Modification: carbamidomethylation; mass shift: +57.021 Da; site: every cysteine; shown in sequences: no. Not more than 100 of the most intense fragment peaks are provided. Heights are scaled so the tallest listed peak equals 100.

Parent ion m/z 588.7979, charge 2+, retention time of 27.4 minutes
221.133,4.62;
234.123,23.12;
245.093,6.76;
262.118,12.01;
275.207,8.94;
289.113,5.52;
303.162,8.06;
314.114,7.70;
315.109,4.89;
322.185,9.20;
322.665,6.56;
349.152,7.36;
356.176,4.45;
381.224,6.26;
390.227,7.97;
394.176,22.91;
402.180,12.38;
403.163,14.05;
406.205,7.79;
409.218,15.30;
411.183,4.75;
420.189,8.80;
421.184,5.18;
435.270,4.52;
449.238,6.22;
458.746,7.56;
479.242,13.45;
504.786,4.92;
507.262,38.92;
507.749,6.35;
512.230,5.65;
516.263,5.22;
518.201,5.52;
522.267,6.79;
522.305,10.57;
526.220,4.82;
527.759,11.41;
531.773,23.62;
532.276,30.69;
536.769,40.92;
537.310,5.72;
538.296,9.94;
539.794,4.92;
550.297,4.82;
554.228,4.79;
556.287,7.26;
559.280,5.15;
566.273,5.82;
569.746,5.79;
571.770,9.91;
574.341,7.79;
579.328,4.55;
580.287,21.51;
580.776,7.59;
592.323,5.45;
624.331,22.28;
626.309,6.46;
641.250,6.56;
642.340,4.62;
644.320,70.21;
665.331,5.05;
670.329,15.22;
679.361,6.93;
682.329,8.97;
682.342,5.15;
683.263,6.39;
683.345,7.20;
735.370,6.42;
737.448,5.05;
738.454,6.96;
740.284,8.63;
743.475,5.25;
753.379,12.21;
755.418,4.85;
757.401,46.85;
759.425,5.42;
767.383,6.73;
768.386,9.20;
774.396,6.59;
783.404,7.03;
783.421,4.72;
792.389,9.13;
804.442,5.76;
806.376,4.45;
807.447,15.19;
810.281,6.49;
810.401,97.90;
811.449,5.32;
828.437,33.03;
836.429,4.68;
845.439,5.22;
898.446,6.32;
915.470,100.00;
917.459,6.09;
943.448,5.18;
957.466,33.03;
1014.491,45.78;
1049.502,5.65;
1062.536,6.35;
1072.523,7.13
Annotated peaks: 394.176 [y3 +CSK], 507.262 [y4 +I], 644.320 [y5 +H], 322.665 [y5 2+], 757.401 [y6 +L], 828.437 [y7 +A], 915.470 [y8 +S], 1062.536 [y9 +F], 531.773 [y9 2+], 262.118 [b2 +NF], 349.152 [b3 +S], 420.189 [b4 +A], 670.329 [b6 +LH], 783.421 [b7 +I], 943.448 [b8 +C], 626.309 [y5-H2O], 406.205 [y7-NH3 2+], 898.446 [y8-NH3], 449.238 [y8-H2O 2+], 245.093 [b2-NH3], 402.180 [b4-H2O], 403.163 [b4-NH3], 234.123 [a2], 642.340 [a6], 755.418 [a7], 580.287 [prec-NH3 2+], 322.185 [internal ALH], 409.218 [internal SALH], 411.183 [internal HIC], 435.270 [internal ALHI], 532.276 [y9 2+ isotope]
Sequence: NFSALHICSK, probability 99%
Modifications: only the fixed ones
Calculated mass: 1175.5757 Da
Precursor mass error: +4.7 ppm
Bonds covered: 8 of 9
Neutral mass: 1175.581 Da

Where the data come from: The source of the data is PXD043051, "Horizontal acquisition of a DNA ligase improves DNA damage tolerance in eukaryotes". Source organism: Adineta vaga. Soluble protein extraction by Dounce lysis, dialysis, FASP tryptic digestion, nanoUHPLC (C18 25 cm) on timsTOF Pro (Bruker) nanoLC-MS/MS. Recorded for this sample: material: whole animal soluble protein extract. The protease here was trypsin. The measurements were made on timsTOF Pro.